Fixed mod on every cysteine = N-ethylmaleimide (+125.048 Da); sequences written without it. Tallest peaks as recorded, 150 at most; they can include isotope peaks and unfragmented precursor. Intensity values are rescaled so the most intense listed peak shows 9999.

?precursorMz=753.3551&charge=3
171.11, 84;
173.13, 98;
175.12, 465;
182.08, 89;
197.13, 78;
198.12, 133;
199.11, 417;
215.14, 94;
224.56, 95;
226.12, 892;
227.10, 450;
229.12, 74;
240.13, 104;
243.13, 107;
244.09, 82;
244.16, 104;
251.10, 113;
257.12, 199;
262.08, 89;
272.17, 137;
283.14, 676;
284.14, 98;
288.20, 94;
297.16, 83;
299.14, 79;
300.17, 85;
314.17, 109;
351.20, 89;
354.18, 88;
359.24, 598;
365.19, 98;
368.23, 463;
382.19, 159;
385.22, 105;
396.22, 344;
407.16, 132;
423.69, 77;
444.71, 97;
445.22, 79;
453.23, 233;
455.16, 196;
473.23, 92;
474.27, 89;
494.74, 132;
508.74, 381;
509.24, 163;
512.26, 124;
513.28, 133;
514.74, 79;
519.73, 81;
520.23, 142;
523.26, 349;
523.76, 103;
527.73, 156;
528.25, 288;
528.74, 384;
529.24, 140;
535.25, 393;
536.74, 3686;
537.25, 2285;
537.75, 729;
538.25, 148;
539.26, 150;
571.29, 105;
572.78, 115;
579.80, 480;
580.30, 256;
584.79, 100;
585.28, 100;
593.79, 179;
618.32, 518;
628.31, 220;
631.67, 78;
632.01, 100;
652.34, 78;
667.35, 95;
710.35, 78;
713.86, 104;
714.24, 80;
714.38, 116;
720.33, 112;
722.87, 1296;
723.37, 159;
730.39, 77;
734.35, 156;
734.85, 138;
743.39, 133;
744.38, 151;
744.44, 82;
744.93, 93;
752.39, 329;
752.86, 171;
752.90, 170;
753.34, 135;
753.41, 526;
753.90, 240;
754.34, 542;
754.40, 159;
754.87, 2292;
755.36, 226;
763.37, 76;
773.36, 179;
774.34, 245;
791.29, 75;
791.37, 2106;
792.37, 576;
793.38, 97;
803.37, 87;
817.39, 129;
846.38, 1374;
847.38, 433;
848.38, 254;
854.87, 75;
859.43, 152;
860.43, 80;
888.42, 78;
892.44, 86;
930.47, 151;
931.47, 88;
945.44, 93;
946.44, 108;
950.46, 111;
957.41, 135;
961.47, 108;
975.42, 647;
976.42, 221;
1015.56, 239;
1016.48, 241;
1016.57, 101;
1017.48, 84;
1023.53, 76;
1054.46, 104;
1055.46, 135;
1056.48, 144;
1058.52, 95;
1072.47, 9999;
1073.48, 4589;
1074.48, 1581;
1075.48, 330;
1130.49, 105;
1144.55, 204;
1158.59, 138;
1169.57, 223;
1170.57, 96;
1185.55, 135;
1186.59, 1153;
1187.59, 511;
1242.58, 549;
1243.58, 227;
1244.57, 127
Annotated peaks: 175.12 = y1 +R | 288.20 = y2 +L | 359.24 = y3 +A | 474.27 = y4 +D | 618.32 = y6 +GS | 846.38 = y7 +C | 423.69 = y7^2 | 975.42 = y8 +E | 1072.47 = y9 +P | 536.74 = y9^2 | 1185.55 = y10 +I | 1242.58 = y11 +G | 734.35 = y13^2 +PQ | 257.12 = b3 +AGQ | 385.22 = b4 +K | 513.28 = b5 +Q | 628.31 = b6 +D | 791.37 = b7 +Y | 888.42 = b8 +P | 444.71 = b8^2 | 1016.48 = b9 +Q | 508.74 = b9^2 | 1186.59 = b11 +GI | 593.79 = b11^2 | 957.41 = y8-H2O | 1054.46 = y9-H2O | 527.73 = y9-H2O^2 | 773.36 = b7-H2O | 774.34 = b7-NH3 | 1056.48 = b10-NH3 | 528.25 = b10-H2O^2 | 528.74 = b10-NH3^2 | 1169.57 = b11-NH3 | 584.79 = b11-H2O^2 | 585.28 = b11-NH3^2 | 763.37 = a7 | 1158.59 = a11 | 171.11 = int GI | 198.12 = int PQ-CO | 199.11 = int PE-CO | 226.12 = int PQ | 227.10 = int PE | 244.09 = int QD | 283.14 = int PQG | 396.22 = int PQGI | 407.16 = int QDY | 455.16 = int PEC | 535.25 = int KQDY | 714.24 = int PECGSD | 284.14 = int PQG isotope | 445.22 = b8^2 isotope | 509.24 = b9^2 isotope | 529.24 = b10-NH3^2 isotope | 734.85 = y13^2 isotope | 792.37 = b7 isotope | 793.38 = b7 2nd isotope | 847.38 = y7 isotope | 848.38 = y7 2nd isotope | 976.42 = y8 isotope | 1017.48 = b9 isotope | 1055.46 = y9-H2O isotope | 1073.48 = y9 isotope | 1074.48 = y9 2nd isotope | 1075.48 = y9 3rd isotope | 1170.57 = b11-NH3 isotope | 1187.59 = b11 isotope | 1243.58 = y11 isotope
Rank 1: AGQKQDYPQGIPECGSDALR, probability 99%
PTMs: only the fixed ones; Precursor error: +0.1 ppm; Matched intensity: 69%; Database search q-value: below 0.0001; Precursor neutral mass: 2257.043 Da

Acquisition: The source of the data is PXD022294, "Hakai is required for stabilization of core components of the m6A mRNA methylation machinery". The sample derives from Drosophila melanogaster. Experimental condition: strain: S2R+; material: cells; genotype: control knockdown (lacZ dsRNA). Enzymatic digestion was performed using trypsin. Mass spectrometer Q Exactive Plus, fragmentation HCD.